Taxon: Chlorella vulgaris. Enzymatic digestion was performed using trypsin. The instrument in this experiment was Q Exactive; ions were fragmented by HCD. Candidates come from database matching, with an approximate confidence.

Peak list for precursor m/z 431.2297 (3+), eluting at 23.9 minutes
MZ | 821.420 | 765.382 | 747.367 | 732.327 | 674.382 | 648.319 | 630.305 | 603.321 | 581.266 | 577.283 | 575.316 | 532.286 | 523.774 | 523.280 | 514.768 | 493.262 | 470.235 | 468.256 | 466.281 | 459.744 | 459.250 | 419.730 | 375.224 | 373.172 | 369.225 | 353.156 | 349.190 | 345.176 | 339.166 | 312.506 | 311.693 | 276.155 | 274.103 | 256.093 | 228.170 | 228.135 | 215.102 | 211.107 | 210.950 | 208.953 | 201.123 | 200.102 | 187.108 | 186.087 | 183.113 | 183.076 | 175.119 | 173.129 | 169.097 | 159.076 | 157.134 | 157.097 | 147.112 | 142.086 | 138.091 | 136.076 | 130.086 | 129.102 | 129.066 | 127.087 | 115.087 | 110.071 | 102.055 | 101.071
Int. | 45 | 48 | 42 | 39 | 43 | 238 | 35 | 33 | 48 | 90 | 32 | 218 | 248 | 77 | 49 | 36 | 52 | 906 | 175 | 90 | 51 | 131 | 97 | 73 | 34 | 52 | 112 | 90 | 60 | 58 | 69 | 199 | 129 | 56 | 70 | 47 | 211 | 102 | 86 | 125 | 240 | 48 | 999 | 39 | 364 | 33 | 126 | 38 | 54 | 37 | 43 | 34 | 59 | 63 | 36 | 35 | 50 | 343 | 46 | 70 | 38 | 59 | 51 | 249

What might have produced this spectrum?
EVQPSERPPPR (99%)

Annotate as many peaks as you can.
y8++ at 468.26, Imm-Q at 101.07, y9-NH3++ at 523.77, a2 at 201.12, y9++ at 532.29, y4 at 466.28, y7++ at 419.73, y1 at 175.12, b2-H2O at 211.11, y8-NH3++ at 459.74, y9-H2O++ at 523.28, y5++ at 311.69, b3-H2O at 339.17, y8+++ at 312.51, internal PSER at 470.24, a1 at 102.06, y8-H2O++ at 459.25, y7-NH3 at 821.42, y3 at 369.23